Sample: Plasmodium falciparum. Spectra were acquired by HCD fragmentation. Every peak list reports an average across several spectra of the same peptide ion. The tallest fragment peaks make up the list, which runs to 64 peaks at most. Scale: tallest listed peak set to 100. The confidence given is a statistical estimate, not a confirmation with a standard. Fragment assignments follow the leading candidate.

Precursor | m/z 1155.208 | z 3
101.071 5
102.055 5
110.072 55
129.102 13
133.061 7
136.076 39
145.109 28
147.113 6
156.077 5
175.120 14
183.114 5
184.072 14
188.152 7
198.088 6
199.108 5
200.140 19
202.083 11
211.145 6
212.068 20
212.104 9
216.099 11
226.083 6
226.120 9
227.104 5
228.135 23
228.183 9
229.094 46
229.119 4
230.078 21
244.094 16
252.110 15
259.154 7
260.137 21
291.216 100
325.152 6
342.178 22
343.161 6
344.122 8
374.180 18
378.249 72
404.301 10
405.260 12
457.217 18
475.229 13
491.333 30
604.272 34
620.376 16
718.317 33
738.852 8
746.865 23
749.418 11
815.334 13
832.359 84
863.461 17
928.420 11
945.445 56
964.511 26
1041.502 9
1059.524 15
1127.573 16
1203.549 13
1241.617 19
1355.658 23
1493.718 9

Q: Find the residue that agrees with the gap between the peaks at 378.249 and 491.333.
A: gap=113.084; residue=leucine or isoleucine (L/I); residue mass=113.084

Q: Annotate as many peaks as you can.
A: imm. E = 102.055, imm. H = 110.072, imm. Y = 136.076, tag ion = 145.109, internal NT-H2O = 198.088, internal NI-CO = 200.140, internal DN-CO = 202.083, internal NT = 216.099, internal EN-H2O = 226.083, internal NI = 228.135, internal NN = 229.094, internal ID = 229.119, internal DN = 230.078, internal EN = 244.094, internal HN = 252.110, b1 = 260.137, y1 = 291.216, internal NNI = 342.178, internal NID = 343.161, b2 = 374.180, y2 = 378.249, b3-H2O = 457.217, b3 = 475.229, y3 = 491.333, b4 = 604.272, y4 = 620.376, b5 = 718.317, y11++ = 746.865, y5 = 749.418, b6-NH3 = 815.334, b6 = 832.359, y6 = 863.461, b7-NH3 = 928.420, b7 = 945.445, y7 = 964.511, b8-NH3 = 1041.502, y8 = 1127.573, y19++ = 1203.549, y9 = 1241.617, y10 = 1355.658

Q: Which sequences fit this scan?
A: [+144.1021]-DNTENNIINNIDDDNIHNNYTNEEISK[+144.1021] (99%)

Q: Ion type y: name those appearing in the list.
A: y1, y2, y3, y4, y5, y6, y7, y8, y9, y10, y11 and y19.

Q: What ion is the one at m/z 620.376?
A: m/z 620.376 is y4: the last 4 residues (EISK), charge 1+.